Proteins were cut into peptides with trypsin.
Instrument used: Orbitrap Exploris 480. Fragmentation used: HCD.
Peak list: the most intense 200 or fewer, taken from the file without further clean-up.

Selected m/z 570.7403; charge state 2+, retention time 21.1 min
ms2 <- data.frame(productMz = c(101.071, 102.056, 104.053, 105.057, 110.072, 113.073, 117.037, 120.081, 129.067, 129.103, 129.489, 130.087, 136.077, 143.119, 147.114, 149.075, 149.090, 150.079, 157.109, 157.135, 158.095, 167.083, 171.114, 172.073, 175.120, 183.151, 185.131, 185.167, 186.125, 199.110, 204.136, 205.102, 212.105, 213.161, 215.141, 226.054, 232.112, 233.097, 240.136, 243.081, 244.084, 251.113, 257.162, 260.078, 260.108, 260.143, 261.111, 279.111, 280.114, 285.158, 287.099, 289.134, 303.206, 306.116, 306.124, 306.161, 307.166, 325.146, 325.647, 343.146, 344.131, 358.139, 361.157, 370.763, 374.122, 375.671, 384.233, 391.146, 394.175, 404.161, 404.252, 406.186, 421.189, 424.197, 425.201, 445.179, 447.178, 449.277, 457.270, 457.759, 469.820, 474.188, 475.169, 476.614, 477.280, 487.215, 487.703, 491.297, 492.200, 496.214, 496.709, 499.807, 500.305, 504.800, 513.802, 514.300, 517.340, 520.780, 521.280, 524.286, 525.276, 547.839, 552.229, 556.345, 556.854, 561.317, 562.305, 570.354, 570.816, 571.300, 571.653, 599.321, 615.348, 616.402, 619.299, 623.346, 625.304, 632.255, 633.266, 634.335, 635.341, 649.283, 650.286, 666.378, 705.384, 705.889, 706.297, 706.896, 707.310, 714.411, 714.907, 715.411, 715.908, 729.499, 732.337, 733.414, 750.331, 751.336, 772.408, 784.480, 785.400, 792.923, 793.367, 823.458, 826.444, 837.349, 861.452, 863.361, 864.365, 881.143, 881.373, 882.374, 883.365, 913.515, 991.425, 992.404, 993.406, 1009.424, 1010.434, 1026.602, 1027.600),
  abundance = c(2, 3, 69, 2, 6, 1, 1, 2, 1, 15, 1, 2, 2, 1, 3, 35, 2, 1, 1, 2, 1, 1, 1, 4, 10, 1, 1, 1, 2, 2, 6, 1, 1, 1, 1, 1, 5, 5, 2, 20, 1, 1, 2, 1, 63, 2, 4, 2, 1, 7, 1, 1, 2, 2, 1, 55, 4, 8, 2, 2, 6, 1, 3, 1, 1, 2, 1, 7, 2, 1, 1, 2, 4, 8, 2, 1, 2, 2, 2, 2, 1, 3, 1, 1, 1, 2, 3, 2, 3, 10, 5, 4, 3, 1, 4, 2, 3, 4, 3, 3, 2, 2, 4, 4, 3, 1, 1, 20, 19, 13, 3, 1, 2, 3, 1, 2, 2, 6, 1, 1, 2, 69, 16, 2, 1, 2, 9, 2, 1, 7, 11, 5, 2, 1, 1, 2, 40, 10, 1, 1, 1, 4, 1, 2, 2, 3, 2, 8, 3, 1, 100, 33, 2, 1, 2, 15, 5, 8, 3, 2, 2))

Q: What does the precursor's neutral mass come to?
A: The expression (m/z − 1.00728) × 2 evaluates to 1139.466 Da.

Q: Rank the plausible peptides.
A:
  MQMTPMDMR	high

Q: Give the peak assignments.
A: 175.12 is y1+, 306.16 is y2+, 421.19 is y3+, 552.23 is y4+, 649.28 is y5+, 325.15 is y5++, 750.33 is y6+, 375.67 is y6++, 881.37 is y7+, 1009.42 is y8+, 260.11 is b2+, 391.15 is b3+, 492.20 is b4+, 157.11 is y1-H2O+, 158.10 is y1-NH3+, 289.13 is y2-NH3+, 404.16 is y3-NH3+, 632.26 is y5-NH3+, 863.36 is y7-H2O+, 991.43 is y8-H2O+, 992.40 is y8-NH3+, 496.21 is y8-H2O++, 496.71 is y8-NH3++, 243.08 is b2-NH3+, 374.12 is b3-NH3+, 474.19 is b4-H2O+, 475.17 is b4-NH3+, 232.11 is a2+, 171.11 is internal TP-CO, 199.11 is internal TP, 205.10 is internal MT-CO, 233.10 is internal MT, 343.15 is internal QMT-H2O, 344.13 is internal PMD, 361.16 is internal QMT, 445.18 is internal TPMD, 101.07 is imm(Q), 104.05 is imm(M), 105.06 is imm(M) isotope, 244.08 is b2-NH3+ isotope, 261.11 is b2+ isotope, 307.17 is y2+ isotope, 325.65 is y5++ isotope, 650.29 is y5+ isotope, 751.34 is y6+ isotope, 864.37 is y7-H2O+ isotope, 882.37 is y7+ isotope, 993.41 is y8-NH3+ isotope, 1010.43 is y8+ isotope

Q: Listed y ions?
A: y1, y2, y3, y4, y5, y6, y7 and y8.

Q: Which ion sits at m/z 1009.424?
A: At m/z 1009.424: y8+, corresponding to the last 8 residues (QMTPMDMR), charge 1+.

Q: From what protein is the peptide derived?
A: DivIVA family (DEACI_0171, A0A8S0X6X7), residues 1 to 9.

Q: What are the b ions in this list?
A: b2, b3 and b4.